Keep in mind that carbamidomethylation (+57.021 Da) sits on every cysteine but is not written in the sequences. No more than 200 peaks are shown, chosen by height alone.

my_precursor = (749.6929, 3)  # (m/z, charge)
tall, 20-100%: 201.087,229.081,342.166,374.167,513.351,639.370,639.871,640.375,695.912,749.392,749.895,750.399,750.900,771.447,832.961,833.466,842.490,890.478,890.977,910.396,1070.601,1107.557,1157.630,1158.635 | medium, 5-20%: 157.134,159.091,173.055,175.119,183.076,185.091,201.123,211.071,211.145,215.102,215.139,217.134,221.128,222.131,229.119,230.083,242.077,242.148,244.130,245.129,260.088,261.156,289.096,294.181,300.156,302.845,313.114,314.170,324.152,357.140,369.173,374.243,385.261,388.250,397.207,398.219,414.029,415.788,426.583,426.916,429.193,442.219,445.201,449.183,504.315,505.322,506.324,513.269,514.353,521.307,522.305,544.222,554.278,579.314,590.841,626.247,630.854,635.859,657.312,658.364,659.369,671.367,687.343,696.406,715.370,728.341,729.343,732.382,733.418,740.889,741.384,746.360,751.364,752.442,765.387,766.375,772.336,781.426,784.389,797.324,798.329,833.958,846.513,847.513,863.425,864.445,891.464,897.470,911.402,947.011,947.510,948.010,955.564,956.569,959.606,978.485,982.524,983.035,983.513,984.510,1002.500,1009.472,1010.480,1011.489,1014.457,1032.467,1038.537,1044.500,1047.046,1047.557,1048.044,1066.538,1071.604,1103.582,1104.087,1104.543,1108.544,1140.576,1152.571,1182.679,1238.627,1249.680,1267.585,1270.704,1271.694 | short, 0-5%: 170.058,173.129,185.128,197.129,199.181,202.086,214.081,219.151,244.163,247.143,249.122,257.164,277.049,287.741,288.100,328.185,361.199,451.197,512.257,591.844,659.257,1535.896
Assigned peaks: y(3) 388.250; y(6) 732.382; y(7) 863.425; y(8) 1010.480; y(9) 1107.557; y(9)^2+ 554.278; b(6) 797.324; b(7) 910.396; b(8) 1009.472; y(6)-NH3 715.370; b(6) 13C 798.329; b(7) 13C 911.402; y(8) 13C 1011.489
Best match: SFHDFYLVMPFMQTDLQK (fairly confident, 90%)
Mods: none; Monoisotopic mass: 2246.0540 Da; Precursor error: +1.3 ppm; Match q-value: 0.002

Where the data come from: Sample organism: Mus musculus. Cleaved with trypsin. The peptide ions were fragmented by HCD.